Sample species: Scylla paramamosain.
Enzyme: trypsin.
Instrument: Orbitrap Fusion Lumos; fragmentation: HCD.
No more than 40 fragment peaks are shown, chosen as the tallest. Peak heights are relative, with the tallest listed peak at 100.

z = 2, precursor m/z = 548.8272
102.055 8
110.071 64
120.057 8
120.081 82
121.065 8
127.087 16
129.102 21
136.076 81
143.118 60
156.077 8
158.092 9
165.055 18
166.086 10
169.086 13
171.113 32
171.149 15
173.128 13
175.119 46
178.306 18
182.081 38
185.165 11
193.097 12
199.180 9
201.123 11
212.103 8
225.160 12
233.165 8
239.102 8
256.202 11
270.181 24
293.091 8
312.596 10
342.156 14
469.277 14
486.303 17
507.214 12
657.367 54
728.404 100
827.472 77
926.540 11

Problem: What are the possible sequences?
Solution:
- GLVVAGNPLTR: 0.99

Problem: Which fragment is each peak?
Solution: a2 at 143.118, y1-NH3 at 158.092, b2 at 171.113, y1 at 175.119, internal NP at 212.103, b3 at 270.181, y4-NH3 at 469.277, y4 at 486.303, y6 at 657.367, y7 at 728.404, y8 at 827.472, y9 at 926.540